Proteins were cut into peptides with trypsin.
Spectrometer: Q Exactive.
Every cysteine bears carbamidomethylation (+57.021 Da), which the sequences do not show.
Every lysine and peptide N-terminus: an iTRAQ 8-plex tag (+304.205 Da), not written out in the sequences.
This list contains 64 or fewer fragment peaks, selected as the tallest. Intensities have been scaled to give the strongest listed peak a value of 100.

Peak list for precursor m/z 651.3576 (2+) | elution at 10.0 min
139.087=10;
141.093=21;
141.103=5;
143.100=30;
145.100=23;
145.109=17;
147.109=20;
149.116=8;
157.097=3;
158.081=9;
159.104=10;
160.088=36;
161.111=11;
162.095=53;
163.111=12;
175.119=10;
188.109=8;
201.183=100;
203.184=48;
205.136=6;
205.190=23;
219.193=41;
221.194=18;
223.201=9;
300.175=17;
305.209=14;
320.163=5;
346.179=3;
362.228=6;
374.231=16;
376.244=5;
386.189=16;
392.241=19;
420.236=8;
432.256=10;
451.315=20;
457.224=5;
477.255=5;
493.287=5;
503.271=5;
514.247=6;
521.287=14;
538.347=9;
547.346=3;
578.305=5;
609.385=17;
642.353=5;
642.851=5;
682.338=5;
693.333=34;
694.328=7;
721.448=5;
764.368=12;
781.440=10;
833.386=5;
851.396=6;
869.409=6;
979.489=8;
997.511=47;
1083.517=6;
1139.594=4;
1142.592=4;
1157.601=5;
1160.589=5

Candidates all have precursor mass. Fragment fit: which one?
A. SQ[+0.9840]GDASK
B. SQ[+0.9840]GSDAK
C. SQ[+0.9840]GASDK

A (SQ[+0.9840]GDASK). Match counts for b and y ions: 10 for A, 6 for B and 6 for C.

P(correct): 0.99
Fragment matches:
693.333  b4
451.315  y1
392.241  b1
609.385  y3
521.287  b2
305.209  intact tag
764.368  b5
781.440  y5
538.347  y2
851.396  b6
642.851  p-NH3 2+
503.271  b2-H2O
493.287  a2
833.386  b6-H2O
642.353  p-H2O 2+
578.305  b3